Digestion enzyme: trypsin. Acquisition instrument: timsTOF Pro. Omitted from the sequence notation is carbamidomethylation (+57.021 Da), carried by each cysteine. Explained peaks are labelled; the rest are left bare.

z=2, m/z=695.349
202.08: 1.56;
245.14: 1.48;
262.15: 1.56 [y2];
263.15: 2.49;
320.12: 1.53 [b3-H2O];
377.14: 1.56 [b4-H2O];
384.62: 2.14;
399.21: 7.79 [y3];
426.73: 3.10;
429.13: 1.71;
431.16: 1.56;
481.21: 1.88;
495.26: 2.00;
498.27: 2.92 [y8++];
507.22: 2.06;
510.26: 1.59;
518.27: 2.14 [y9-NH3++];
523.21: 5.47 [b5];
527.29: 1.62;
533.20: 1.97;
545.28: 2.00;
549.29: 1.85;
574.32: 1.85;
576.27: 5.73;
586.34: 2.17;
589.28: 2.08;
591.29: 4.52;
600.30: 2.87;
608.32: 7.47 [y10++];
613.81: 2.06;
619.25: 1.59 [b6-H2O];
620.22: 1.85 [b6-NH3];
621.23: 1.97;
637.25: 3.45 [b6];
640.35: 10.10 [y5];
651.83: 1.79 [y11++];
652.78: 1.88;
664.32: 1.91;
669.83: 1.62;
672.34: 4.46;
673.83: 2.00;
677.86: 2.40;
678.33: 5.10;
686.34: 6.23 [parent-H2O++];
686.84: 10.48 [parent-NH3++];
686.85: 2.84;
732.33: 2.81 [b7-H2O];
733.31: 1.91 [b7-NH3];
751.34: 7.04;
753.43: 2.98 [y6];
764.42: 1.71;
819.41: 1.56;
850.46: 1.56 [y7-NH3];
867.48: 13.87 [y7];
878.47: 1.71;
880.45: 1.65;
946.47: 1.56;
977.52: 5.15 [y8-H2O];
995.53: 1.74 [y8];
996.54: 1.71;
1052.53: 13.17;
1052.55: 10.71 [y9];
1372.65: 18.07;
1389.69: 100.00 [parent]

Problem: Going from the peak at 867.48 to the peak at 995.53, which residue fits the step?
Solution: With a residue mass of 128.06, glutamine (Q) matches the gap of 128.05.

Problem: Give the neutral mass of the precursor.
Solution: 1388.683 Da, i.e. (m/z − 1.00728) × 2.

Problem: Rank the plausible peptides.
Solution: SSYGQNLLQHSR (99%)

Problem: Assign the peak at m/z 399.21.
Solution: Identity of m/z 399.21: y3 - the last 3 residues (HSR), charge 1+.